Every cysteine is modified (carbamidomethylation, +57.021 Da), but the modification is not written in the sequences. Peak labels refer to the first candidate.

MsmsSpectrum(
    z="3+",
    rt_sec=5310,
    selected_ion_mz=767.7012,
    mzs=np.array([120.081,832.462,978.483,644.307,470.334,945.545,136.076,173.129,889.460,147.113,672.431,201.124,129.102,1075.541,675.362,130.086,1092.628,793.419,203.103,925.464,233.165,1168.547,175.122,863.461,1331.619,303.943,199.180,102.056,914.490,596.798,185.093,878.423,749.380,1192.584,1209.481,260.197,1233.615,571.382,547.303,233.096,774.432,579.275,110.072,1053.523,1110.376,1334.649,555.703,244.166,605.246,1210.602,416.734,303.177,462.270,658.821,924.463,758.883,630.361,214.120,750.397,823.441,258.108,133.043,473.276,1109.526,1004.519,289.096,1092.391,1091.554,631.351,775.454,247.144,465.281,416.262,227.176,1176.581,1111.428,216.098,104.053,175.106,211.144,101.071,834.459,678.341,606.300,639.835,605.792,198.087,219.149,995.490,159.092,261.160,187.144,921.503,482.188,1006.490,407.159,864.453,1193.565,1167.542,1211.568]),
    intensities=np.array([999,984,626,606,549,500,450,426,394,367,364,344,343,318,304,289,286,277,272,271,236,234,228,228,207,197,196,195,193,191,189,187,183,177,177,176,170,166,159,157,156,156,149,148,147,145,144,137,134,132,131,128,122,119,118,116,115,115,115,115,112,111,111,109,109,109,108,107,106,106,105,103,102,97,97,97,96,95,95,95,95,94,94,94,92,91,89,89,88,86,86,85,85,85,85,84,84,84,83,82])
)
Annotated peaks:
ion	m/z
y1	147.113
y2	260.197
y3++	187.144
y4	470.334
y5	571.382
y6	672.431
y7	832.462
y7++	416.734
y8	945.545
y8++	473.276
b9++	555.703
b10	1209.481
b10++	605.246
y1-H2O	129.102
y1-NH3	130.086
b9-H2O	1092.391
a1	102.056
a2	233.096
imm M	104.053
imm F	120.081
imm C(cam)	133.043
Match: EMNDM[+15.9949]KDTEVFICTTPLLK, probability 75%; alternatively EM[+15.9949]NDMKDTEVFICTTPLLK, probability 25%
The peaks do not settle the modification site.
Protein match: 5'(3')-deoxyribonucleotidase, cytosolic type (Nt5c, Q9JM14)
Residues: 88-106
Organism: Mus musculus
Observed mass: 2300.082 Da
Another precursor seems to contribute: SLTGTWDVQMLQR [z=2] - b2 201.124, y2 303.177, y3 416.262, y4 547.303, y5 675.362, y6 774.432, y7 889.460, y8 1075.541, y9 1176.581, y11 1334.649

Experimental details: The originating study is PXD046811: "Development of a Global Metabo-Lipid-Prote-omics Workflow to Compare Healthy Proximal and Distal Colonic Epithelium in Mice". The sample was sourced from Mus musculus. Sample conditions: genotype: wild type; health: healthy. Enzymatic digestion was performed using trypsin. Fragmentation: HCD; instrument: Q Exactive HF-X.